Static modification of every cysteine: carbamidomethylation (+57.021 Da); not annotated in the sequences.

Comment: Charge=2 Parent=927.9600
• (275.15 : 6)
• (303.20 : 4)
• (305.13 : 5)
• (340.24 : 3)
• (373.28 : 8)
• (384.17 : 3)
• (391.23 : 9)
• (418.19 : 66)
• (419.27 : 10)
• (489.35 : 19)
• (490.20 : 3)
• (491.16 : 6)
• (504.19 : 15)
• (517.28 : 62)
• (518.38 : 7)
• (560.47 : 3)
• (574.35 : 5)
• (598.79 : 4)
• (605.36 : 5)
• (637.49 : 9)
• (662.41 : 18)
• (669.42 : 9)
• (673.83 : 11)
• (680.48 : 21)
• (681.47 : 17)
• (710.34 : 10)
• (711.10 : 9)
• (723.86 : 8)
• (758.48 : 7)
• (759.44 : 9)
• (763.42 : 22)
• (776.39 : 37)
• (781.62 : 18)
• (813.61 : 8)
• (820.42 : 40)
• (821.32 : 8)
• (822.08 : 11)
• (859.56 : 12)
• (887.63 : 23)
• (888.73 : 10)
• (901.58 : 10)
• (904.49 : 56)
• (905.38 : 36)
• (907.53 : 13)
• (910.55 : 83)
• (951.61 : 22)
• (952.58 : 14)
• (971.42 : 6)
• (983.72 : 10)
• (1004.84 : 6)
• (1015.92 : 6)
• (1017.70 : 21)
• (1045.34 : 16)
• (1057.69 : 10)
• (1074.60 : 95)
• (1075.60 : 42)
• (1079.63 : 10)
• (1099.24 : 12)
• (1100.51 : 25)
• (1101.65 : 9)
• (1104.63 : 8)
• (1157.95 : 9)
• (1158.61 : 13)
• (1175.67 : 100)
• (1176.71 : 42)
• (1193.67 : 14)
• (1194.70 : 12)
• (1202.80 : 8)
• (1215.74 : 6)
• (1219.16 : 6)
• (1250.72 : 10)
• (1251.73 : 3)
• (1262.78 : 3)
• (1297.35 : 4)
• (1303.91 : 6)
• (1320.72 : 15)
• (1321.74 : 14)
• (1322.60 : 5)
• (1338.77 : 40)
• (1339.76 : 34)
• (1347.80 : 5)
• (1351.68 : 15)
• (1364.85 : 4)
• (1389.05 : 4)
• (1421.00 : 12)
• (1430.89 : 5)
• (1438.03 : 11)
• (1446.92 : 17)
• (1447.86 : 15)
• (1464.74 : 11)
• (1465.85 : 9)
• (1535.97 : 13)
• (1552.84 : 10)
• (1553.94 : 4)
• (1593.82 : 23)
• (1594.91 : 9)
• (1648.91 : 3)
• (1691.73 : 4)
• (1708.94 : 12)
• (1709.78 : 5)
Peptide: [+26.0157]-LYDVYTGIQNGTLEDK
Estimated confidence: 0.90
Modified residues: an acetaldehyde adduct on the N-terminus
Error: +0.4 ppm
Bonds covered: 14 of 15
Protein match: Probable branched-chain-amino-acid aminotransferase (ilvE, P63512)
Position in protein: 333-348
Taxon: Staphylococcus aureus
Observed mass: 1853.905 Da
Residues the ladder does not order: L1-Y2
Interpreted peaks: {"275.15": "a2", "303.20": "b2", "373.28": "y3-18", "391.23": "y3", "418.19": "b3", "419.27": "b3 M+1", "489.35": "a4", "504.19": "y4", "517.28": "b4", "518.38": "b4 M+1", "605.36": "y5", "662.41": "y6 or b5-18", "680.48": "b5", "758.48": "y7-18", "759.44": "y7-17", "763.42": "b6-18", "776.39": "y7", "781.62": "b6", "820.42": "b7-18", "821.32": "b7-18 M+1", "904.49": "y8", "905.38": "y8 M+1", "951.61": "b8", "952.58": "b8 M+1", "1017.70": "y9", "1074.60": "y10", "1075.60": "y10 M+1", "1079.63": "b9", "1158.61": "y11-17", "1175.67": "y11", "1176.71": "y11 M+1", "1193.67": "b10", "1194.70": "b10 M+1", "1250.72": "b11", "1251.73": "b11 M+1", "1320.72": "y12-18", "1321.74": "y12-18 M+1", "1338.77": "y12", "1339.76": "y12 M+1", "1351.68": "b12", "1438.03": "y13", "1446.92": "b13-18", "1447.86": "b13-18 M+1", "1464.74": "b13", "1465.85": "b13 M+1", "1552.84": "y14", "1553.94": "y14 M+1", "1593.82": "b14", "1594.91": "b14 M+1", "1691.73": "b15-17", "1708.94": "b15", "1709.78": "b15 M+1"}

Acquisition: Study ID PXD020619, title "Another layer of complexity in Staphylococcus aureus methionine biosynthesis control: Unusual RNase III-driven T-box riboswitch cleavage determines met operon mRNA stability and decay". Sample source (organism): Staphylococcus aureus subsp. aureus str. Newman. Conditions of this sample: strain: Newman; material: cells; medium: chemically defined medium without methionine; treatment: methionine addition after methionine deprivation; dose: 10 mM methionine. The proteins underwent trypsin digestion. Fragment tolerance: 0.5 m/z.